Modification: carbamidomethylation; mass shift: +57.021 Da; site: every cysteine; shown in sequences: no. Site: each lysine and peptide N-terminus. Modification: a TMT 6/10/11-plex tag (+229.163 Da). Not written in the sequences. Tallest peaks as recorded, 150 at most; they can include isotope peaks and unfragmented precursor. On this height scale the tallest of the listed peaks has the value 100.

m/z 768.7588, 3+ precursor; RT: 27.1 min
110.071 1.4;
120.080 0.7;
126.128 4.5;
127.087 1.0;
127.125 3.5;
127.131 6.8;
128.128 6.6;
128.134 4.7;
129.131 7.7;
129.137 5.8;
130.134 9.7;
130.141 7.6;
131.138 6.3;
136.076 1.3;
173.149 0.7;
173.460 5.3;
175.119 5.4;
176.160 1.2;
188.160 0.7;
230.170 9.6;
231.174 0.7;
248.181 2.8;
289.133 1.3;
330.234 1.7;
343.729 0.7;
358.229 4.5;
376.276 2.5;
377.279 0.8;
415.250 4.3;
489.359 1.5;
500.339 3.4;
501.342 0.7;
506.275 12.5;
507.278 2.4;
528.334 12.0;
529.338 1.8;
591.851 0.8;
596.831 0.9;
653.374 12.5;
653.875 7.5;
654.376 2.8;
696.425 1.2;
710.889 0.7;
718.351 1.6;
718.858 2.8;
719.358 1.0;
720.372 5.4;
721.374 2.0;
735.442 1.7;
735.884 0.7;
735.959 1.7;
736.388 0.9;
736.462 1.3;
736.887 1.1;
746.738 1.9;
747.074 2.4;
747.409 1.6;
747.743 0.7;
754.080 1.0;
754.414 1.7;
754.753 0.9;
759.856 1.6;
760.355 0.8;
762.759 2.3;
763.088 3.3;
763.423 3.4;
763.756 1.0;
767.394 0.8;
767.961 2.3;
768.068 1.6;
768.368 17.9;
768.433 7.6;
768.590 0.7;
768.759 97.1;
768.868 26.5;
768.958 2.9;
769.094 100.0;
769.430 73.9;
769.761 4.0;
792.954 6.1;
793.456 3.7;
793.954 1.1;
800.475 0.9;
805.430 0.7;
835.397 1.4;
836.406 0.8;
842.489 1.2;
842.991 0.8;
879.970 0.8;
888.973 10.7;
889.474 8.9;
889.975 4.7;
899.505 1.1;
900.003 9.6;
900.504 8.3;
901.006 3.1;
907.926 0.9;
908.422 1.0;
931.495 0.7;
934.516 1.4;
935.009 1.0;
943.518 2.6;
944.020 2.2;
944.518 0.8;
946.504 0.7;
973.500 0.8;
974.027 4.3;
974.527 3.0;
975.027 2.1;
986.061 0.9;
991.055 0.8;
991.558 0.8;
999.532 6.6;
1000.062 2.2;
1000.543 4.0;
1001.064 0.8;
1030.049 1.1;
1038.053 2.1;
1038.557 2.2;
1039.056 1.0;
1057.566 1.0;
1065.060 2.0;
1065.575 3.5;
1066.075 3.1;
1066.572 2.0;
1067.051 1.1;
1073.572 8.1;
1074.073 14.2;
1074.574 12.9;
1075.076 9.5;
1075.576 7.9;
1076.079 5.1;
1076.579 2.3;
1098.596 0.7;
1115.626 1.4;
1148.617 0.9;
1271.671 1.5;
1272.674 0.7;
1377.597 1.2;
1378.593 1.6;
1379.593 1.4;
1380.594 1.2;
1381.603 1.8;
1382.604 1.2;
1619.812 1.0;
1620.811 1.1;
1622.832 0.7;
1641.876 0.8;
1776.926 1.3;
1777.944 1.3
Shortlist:
* QGLPATSDIKDVDSLMR: 99%
PTMs: only the fixed ones; Chemical formula: C93[13C]8H172N24[15N]2O32S; Monoisotopic mass: 2303.2561 Da; Error: -0.7 ppm; Explained intensity: 73%; Bond coverage: 14 of 16; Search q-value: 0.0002; Order not fixed by the main ion series: P4-A5, T6-S7
Peak assignments: 126.13: tag reporter, 127.13: tag reporter, 127.13: tag reporter, 128.13: tag reporter, 128.13: tag reporter, 129.13: tag reporter, 129.14: tag reporter, 130.13: tag reporter, 130.14: tag reporter, 131.14: tag reporter, 175.12: y1, 230.17: tag ion, 231.17: tag ion iso1, 289.13: y2-17, 330.23: a1, 358.23: b1, 415.25: b2, 500.34: a3, 501.34: a3 iso1, 506.28: y4, 507.28: y4 iso1, 528.33: b3, 529.34: b3 iso1, 596.83: y8^2+, 653.37: y9^2+, 653.88: y9^2+ iso1, 654.38: y9^2+ iso2, 696.43: b5, 710.89: y10^2+, 720.37: y6, 721.37: y6 iso1, 735.44: b10^2+, 762.76: precursor-18^3+, 763.09: precursor-18^3+ iso1, 763.42: precursor-18^3+ iso2, 763.76: precursor-18^3+ iso3, 768.76: precursor^3+, 769.09: precursor^3+ iso1, 769.43: precursor^3+ iso2, 769.76: precursor^3+ iso3, 792.95: b11^2+, 793.46: b11^2+ iso1, 793.95: b11^2+ iso2, 835.40: y7, 836.41: y7 iso1, 842.49: b12^2+, 842.99: b12^2+ iso1, 879.97: y14-18^2+, 888.97: y14^2+, 889.47: y14^2+ iso1, 889.98: y14^2+ iso2, 900.00: b13^2+, 900.50: b13^2+ iso1, 901.01: b13^2+ iso2, 934.52: b14-18^2+, 943.52: b14^2+, 944.02: b14^2+ iso1, 944.52: b14^2+ iso2, 974.03: y16^2+, 974.53: y16^2+ iso1, 975.03: y16^2+ iso2, 991.06: b15-18^2+, 991.56: b15-18^2+ iso1, 999.53: b8, 1000.06: b15^2+, 1000.54: b8 iso1, 1065.58: b16^2+, 1066.08: b16^2+ iso1, 1066.57: b16^2+ iso2, 1776.93: y14, 1777.94: y14 iso1

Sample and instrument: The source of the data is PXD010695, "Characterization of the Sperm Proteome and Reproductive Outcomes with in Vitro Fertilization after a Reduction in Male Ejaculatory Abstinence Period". Sampled organism(s): Homo sapiens. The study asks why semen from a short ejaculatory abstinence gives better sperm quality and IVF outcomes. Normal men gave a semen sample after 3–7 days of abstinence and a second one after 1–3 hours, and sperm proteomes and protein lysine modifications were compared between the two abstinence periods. Sample details: material: sperm from semen; clinical group: normal. Proteins were cut into peptides with trypsin. MS2 spectra: HCD, acquired on Orbitrap Fusion.